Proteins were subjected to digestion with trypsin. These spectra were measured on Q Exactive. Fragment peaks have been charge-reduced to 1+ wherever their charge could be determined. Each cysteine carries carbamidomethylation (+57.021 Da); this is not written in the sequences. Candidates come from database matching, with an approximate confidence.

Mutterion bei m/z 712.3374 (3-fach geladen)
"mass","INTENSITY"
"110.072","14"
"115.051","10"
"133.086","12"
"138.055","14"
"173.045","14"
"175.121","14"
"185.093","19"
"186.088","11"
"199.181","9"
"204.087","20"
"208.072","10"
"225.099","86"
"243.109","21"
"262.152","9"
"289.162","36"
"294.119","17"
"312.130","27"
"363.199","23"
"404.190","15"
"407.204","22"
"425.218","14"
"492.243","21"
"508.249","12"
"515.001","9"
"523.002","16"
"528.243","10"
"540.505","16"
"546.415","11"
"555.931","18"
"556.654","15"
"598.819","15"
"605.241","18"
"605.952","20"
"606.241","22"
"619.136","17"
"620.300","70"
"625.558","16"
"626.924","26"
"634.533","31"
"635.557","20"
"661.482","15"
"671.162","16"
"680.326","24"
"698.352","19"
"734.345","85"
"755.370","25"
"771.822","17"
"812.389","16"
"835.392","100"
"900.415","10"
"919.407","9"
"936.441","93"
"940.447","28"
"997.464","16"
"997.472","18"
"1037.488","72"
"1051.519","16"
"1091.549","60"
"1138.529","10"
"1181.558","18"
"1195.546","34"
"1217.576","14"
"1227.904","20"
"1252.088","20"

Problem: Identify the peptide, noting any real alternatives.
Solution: SHSITTAGGQGTTTTNGAETSR (confident, 99%)

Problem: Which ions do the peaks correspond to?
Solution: Imm-H at 110.072, int GG at 115.051, y1 at 175.121, int GQ at 186.088, b2 at 225.099, int GGQ at 243.109, y2 at 262.152, b3-H2O at 294.119, b3 at 312.130, y3 at 363.199, b4-H2O at 407.204, b4 at 425.218, y4 at 492.243, b5-H2O at 508.249, y6 at 620.300, b7 at 698.352, y7 at 734.345, b8 at 755.370, b9 at 812.389, y8 at 835.392, y9-NH3 at 919.407, y9 at 936.441, b10 at 940.447, b11 at 997.472, y10 at 1037.488, y11 at 1138.529, b13-H2O at 1181.558, y12 at 1195.546

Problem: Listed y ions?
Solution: y1, y2, y3, y4, y6, y7, y8, y9, y10, y11 and y12.

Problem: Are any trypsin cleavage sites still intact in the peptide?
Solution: Zero.

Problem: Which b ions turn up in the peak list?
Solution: b2, b3, b4, b7, b8, b9, b10 and b11.